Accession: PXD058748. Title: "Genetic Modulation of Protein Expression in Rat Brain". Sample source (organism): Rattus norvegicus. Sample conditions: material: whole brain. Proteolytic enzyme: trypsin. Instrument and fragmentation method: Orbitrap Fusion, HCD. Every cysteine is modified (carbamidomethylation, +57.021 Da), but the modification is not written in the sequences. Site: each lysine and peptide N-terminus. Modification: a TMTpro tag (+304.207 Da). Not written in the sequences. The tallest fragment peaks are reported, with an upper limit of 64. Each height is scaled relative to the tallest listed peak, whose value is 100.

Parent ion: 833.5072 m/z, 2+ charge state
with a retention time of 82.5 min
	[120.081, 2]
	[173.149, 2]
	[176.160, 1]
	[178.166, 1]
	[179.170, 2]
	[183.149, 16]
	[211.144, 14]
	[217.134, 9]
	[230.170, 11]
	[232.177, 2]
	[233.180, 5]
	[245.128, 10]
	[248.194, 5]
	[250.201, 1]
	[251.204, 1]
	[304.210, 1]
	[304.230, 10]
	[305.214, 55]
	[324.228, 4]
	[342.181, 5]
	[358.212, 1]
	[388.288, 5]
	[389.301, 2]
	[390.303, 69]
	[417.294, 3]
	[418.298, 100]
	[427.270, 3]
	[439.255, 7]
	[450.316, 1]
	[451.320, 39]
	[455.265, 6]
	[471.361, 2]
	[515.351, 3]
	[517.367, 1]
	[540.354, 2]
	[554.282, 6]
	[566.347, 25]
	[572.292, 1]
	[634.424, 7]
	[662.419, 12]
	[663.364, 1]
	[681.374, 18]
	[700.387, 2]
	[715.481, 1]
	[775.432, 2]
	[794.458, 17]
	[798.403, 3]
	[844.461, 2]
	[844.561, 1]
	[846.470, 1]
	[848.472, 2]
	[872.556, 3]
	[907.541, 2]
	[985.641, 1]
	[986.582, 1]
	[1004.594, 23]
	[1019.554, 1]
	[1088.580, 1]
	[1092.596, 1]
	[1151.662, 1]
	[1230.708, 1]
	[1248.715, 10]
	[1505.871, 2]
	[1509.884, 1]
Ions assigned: y1 +K 451.320; y2 +D 566.347; y3 +D 681.374; y4 +I 794.458; y5 +I 907.541; y6 +P 1004.594; y7 +F 1151.662; y8 +P 1248.715; b1 +L 418.298; b2 +P 515.351; b3 +F 662.419; b5 +PI 872.556; b6 +I 985.641; y3-H2O 663.364; y6-H2O 986.582; y8-H2O 1230.708; a1 390.303; a3 634.424; a5 844.561; internal-PI-CO 183.149; internal-PI 211.144; internal-PF-CO 217.134; internal-PF 245.128; internal-PII 324.228; internal-PFP 342.181; internal-FPI 358.212; internal-PIID 439.255; internal-PFPI 455.265; internal-PIIDD 554.282; imm. F 120.081; whole tag 305.214
Sequence: LPFPIIDDK
Certainty: 0.99
Precursor error: +0.0 ppm; Cleavages seen: 8 of 8; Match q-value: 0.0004; Protein match: Peroxiredoxin-6 (Prdx6, O35244); Protein's organism: Rattus norvegicus; Neutral mass: 1665.000 Da; Stretches of unproven order: none